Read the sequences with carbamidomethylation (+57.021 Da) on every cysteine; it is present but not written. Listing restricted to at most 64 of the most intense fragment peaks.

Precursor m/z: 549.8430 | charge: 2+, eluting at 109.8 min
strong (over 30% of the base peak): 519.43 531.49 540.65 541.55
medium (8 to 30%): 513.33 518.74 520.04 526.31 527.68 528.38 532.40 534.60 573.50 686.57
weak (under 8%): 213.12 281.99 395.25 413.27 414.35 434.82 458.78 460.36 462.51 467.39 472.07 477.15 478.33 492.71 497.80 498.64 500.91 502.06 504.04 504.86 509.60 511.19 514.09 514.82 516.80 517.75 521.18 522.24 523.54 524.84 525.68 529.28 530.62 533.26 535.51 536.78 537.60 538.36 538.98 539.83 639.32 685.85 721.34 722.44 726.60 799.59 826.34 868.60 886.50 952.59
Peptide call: DPSLLLSLLK, confident
Modifications: none
Theoretical neutral mass: 1097.6696 Da
Precursor mass error: +1.7 ppm
Protein match: tRNA (32-2'-O)-methyltransferase regulator TRM732 (TRM732, Q03496)
Position in protein: 284-293
Residues the ladder does not order: D1-P2
Interpreted peaks: b4-H2O at 395.25; b4 at 413.27; y4 at 460.36; b5 at 526.31; prec-H2O 2+ at 540.65; y5 at 573.50; b6 at 639.32; y6 at 686.57; b7 at 726.60; y7 at 799.59; y8-H2O at 868.60; y8 at 886.50; b9 at 952.59

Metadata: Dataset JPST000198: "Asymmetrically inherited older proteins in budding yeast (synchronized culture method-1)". Sample from Saccharomyces cerevisiae. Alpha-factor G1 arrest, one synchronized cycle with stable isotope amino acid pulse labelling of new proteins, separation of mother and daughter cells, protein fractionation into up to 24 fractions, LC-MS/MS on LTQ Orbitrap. The protease used was trypsin. Spectra from LTQ Orbitrap. The fragment scans are low resolution (about ±0.5 m/z).